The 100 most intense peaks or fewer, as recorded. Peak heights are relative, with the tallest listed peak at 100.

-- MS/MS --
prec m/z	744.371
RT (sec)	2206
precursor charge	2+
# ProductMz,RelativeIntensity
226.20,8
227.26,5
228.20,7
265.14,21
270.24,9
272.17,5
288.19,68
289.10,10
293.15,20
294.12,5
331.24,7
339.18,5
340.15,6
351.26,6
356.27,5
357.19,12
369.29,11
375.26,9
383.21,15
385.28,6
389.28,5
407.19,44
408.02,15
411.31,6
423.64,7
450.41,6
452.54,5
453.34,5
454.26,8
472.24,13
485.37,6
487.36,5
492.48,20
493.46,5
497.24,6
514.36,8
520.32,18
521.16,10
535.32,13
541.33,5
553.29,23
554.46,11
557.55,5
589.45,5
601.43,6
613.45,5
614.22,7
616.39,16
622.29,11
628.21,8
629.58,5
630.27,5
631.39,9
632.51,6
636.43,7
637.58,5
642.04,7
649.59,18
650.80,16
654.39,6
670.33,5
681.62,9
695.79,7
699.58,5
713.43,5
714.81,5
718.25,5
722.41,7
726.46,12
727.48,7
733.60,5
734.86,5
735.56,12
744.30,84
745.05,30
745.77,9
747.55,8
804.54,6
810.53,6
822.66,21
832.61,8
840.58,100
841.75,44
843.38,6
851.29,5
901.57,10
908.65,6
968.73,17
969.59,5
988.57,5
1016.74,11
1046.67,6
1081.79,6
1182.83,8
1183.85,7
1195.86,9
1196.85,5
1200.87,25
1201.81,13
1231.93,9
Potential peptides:
#1 YENLKPPSSPSPTA (prob. 0.99)
Modified residues: none | Chemical formula: C66H102N16O23 | Theoretical neutral mass: 1486.7304 Da | Neutral mass: 1486.727 Da | Termini: one end was not made by the enzyme | Stretches of unproven order: Y1-E2, P6-S9, T13-A14
Matched peaks: [(265.14, "a2"), (270.24, "y3-18"), (288.19, "y3"), (293.15, "b2"), (357.19, "y4-18"), (375.26, "y4"), (407.19, "b3"), (408.02, "b3 M+1"), (454.26, "y5-18"), (472.24, "y5"), (520.32, "b4"), (630.27, "b5-18"), (631.39, "b5-17"), (649.59, "b12^2+"), (735.56, "precursor-18^2+"), (840.58, "y9"), (841.75, "y9 M+1"), (988.57, "a9")]

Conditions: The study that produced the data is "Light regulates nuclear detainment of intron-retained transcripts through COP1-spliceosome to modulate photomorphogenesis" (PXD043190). The specimen is from Arabidopsis thaliana. Sample conditions: genotype: DCS4 overexpression (Flag tag); treatment: immunoprecipitation bait DCS4 (Flag tag). Proteolysis was carried out with trypsin. The instrument was Orbitrap Fusion, and the fragmentation method was HCD. Fragment m/z values are accurate only to about 0.5.